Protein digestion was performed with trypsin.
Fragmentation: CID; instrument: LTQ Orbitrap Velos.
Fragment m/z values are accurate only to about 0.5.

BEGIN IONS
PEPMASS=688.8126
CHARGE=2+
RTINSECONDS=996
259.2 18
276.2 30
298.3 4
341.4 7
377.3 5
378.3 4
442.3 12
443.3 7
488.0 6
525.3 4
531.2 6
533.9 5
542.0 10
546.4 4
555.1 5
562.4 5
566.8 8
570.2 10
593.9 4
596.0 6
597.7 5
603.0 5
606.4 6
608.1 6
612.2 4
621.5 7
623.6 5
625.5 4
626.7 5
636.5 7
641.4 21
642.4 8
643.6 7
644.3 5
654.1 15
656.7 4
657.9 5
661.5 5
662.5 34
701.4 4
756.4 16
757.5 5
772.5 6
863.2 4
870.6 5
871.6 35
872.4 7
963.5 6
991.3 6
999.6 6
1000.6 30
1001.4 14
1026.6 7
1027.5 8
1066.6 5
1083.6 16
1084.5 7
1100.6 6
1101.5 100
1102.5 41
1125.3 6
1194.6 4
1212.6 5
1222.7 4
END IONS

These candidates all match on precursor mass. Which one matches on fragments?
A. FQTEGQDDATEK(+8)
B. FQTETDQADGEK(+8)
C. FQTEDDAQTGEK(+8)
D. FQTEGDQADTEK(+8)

C; FQTEDDAQTGEK(+8). b and y ions matched to peaks: 6 for A, 7 for B, 13 for C and 6 for D.

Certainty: firm, 99%
Fragment annotation: 259.2 b2-17, 276.2 b2, 341.4 y3, 377.3 b3, 442.3 y4, 621.5 b5, 641.4 y6, 642.4 y6 iso1, 756.4 y7, 757.5 y7 iso1, 871.6 y8, 872.4 y8 iso1, 1000.6 y9, 1001.4 y9 iso1, 1083.6 y10-18, 1101.5 y10, 1102.5 y10 iso1, 1212.6 y11-17, 1222.7 b11